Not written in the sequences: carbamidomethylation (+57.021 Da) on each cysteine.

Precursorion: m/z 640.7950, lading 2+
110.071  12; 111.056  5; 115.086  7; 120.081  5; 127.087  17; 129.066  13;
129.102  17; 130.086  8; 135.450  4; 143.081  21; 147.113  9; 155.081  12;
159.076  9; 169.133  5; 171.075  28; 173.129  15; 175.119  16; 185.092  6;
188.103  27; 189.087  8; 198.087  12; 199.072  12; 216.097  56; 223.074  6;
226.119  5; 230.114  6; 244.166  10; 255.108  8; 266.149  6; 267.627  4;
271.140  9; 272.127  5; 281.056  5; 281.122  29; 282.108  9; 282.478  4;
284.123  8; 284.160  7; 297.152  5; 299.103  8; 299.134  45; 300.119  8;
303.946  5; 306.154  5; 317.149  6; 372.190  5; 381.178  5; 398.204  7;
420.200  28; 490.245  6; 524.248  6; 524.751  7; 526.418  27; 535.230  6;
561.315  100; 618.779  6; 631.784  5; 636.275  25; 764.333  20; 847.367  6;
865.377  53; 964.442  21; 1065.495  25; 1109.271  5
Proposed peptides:
1. NTTVTQTDNMR [almost certain, 99%]
Modifications: none
Chemical formula: C49H85N17O21S
Share of listed intensity explained: 45%
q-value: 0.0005
Peaks accounted for: 175.119: y1; 188.103: a2; 198.087: b2-H2O; 199.072: b2-NH3; 216.097: b2; 230.114: int. TQ; 299.134: b3-H2O; 300.119: b3-NH3; 306.154: y2; 317.149: b3; 398.204: b4-H2O; 420.200: y3; 524.248: y9-H2O(2+); 524.751: y9-H2O(2+) isotope; 535.230: y4; 631.784: parent-H2O(2+); 636.275: y5; 764.333: y6; 847.367: y7-H2O; 865.377: y7; 964.442: y8; 1065.495: y9

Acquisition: Protein cleavage by trypsin. Setup: Q Exactive, HCD.